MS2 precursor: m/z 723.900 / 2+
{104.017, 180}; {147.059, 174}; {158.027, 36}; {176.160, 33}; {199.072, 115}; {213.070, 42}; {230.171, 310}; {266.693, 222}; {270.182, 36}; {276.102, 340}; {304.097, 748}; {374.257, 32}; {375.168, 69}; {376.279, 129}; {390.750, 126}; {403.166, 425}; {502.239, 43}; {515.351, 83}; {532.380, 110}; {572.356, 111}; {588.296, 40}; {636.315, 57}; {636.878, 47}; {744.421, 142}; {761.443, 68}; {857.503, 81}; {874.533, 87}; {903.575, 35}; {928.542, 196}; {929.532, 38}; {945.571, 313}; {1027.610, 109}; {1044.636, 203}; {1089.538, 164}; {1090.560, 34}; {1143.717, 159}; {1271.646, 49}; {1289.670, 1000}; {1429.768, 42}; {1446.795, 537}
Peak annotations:
| m/z | ion |
|---|---|
| 376.28 | y1 +K(tmt) |
| 532.38 | y2 +R |
| 761.44 | y4 +ND |
| 874.53 | y5 +L |
| 945.57 | y6 +A |
| 1044.64 | y7 +V |
| 1143.72 | y8 +V |
| 572.36 | y8(2+) |
| 636.88 | y9(2+) +E |
| 304.10 | b2 +C(pam)E |
| 403.17 | b3 +V |
| 502.24 | b4 +V |
| 515.35 | y2-NH3 |
| 744.42 | y4-NH3 |
| 857.50 | y5-NH3 |
| 928.54 | y6-NH3 |
| 1027.61 | y7-NH3 |
| 147.06 | a1 |
| 276.10 | a2 |
| 375.17 | a3 |
| 1446.80 | precursor |
| 270.18 | internal-VVA |
| 230.17 | intact tag |
Rank 1: C(pam)EVVALNDRK(tmt), 0.99
PTMs: propionamide on C1 and a TMT 6/10/11-plex tag on K10; Calculated monoisotopic mass: 1445.7863 Da; Backbone bonds with an ion: 8 of 9; Source protein: Junctional adhesion molecule C (Jam3, Q9D8B7)

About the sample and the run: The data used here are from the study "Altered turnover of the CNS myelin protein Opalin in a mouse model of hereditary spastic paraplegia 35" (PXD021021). The analysed material came from Mus musculus. Sample details: material: brain myelin; mixed conditions: wild type and FA2H knockout at 6, 13 and 17 months. Protease used: trypsin. For these measurements the instrument was LTQ Orbitrap Velos. Where isotope peaks gave a fragment's charge, it was converted to its singly charged m/z.